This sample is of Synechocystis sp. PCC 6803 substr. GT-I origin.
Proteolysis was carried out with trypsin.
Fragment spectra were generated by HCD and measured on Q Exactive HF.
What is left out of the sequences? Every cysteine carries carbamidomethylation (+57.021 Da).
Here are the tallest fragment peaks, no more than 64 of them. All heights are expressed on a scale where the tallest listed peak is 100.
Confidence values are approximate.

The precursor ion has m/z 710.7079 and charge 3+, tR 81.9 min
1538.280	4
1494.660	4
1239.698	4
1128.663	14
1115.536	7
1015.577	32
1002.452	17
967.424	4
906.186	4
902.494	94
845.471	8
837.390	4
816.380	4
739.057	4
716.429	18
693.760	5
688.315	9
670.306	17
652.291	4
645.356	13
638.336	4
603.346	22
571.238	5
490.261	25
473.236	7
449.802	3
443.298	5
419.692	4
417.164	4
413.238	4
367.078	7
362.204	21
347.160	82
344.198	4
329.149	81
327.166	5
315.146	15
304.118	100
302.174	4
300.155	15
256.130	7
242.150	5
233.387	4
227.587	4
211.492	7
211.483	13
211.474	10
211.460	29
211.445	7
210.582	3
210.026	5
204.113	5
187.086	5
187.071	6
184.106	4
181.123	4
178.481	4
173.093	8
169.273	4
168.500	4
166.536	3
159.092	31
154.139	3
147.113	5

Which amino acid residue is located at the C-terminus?
K, that is, lysine.

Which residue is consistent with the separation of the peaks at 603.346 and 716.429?
A gap of 113.083 fits leucine or isoleucine (L/I), residue mass 113.084.

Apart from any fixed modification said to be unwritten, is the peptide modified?
The answer is no.

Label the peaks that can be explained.
y1 (147.11), y3 (362.20), y4 (490.26), y5 (603.35), y5^2 (302.17), y6 (716.43), y7 (845.47), y8 (902.49), y9 (1015.58), y10 (1128.66), b2 (173.09), b7 (688.32), b9 (1002.45), b10 (1115.54), y4-NH3 (473.24), y11-NH3 (1239.70), b3-H2O (256.13), b4-H2O (327.17), b6-H2O (571.24), b7-H2O (670.31), internal-AD (187.07), internal-QL (242.15), internal-LGE (300.16), internal-WQ (315.15), internal-LLGE (413.24), internal-TADE (417.16), immonium W (159.09)

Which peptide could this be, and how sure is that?
ATTADEVWQLLGELIQSQK, probability 99%